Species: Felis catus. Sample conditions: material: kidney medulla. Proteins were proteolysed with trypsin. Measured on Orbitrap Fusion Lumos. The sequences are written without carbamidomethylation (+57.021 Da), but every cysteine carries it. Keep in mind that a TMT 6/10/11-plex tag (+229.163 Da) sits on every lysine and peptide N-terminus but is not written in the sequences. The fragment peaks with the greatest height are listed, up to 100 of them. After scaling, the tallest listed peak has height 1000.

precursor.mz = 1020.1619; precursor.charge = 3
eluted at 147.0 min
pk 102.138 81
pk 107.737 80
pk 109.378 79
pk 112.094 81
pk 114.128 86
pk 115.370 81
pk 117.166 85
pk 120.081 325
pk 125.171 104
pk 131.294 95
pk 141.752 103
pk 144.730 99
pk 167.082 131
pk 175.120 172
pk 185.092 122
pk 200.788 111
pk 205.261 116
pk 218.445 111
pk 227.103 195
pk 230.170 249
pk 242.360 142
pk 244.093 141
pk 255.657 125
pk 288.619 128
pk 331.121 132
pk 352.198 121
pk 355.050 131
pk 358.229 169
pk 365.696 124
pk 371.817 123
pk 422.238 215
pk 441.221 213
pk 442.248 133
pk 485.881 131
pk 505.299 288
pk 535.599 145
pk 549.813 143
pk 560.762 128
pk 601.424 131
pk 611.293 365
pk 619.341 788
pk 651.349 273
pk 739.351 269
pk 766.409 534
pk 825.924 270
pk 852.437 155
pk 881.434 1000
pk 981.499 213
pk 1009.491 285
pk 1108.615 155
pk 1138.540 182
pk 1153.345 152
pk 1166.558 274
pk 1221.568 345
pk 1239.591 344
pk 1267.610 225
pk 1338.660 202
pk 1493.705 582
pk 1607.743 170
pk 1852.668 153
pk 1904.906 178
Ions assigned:
mz,ion
175.120,y1
611.293,y4
739.351,y5
852.437,y6
1166.558,y9
1267.610,y10
1493.705,y12
1607.743,y13
358.229,b2
505.299,b3
619.341,b4
766.409,b5
881.434,b6
1009.491,b7
1138.540,b8
1239.591,b9
1338.660,b10
1221.568,b9-H2O
981.499,a7
227.103,internal PE
244.093,internal DQ
120.081,imm F
230.170,tag ion
ID: GAFNFDQETVINPETGEQIQSWYR, confident, 99%
Modified residues: only the fixed ones
Formula: C134[13C]4H201N34[15N]O44
Mass error: -1.1 ppm
Bonds covered: 17 of 23
Organism: Felis catus
Observed mass: 3057.464 Da
Order taken from the database: G1-A2, P13-E14, G16-Q18, S21-Y23